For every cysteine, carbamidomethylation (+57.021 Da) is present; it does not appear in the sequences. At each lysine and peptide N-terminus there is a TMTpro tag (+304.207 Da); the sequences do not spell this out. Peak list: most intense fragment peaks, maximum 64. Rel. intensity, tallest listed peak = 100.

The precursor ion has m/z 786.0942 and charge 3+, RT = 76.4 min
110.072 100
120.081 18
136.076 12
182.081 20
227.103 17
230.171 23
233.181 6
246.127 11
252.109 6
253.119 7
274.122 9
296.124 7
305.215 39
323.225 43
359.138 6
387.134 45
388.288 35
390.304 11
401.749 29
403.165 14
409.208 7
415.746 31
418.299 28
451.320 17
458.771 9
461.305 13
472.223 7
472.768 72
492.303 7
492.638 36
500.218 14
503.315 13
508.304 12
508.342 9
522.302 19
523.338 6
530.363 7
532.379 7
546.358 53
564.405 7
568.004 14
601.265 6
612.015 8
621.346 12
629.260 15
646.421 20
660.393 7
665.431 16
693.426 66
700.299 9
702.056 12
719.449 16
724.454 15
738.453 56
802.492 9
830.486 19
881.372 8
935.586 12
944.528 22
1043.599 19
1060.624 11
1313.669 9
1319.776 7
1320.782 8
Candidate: LQFHNVKPECLEAY
Confidence in the match: 99%
Other candidates: nothing close
Precursor mass error: +2.8 ppm; Intensity explained: 66%; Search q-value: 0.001; Protein: Protein NipSnap homolog 2 (NIPSNAP2, O75323); Measured neutral mass: 2355.261 Da; Peptide ends: one end was not made by the enzyme; Order not shown by the fragments: P8-E12
Fragment ions: imm(H) = 110.072, imm(F) = 120.081, imm(Y) = 136.076, y1 = 182.081, int. PE = 227.103, int. CL-CO = 246.127, int. HN = 252.109, y2 = 253.119, int. CL = 274.122, intact tag = 305.215, int. PEC = 387.134, a1 = 390.304, int. ECL = 403.165, b4++ = 415.746, b1 = 418.299, b5++ = 472.768, int. PECL = 500.218, b6++ = 522.302, int. KP = 530.363, int. VK = 532.379, b2 = 546.358, int. PECLE = 629.260, int. NVK = 646.421, a3 = 665.431, b3 = 693.426, int. PECLEA = 700.299, b7++ = 738.453, a4 = 802.492, b4 = 830.486, y7 = 881.372, b5 = 944.528, b6 = 1043.599, y8 = 1313.669

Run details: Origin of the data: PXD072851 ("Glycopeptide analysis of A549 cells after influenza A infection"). Sample conditions: organism: Homo sapiens; influenza A virus; strain: A549; material: cells; fraction: F13. The peptides result from digestion with trypsin. MS2 fragmentation method: HCD.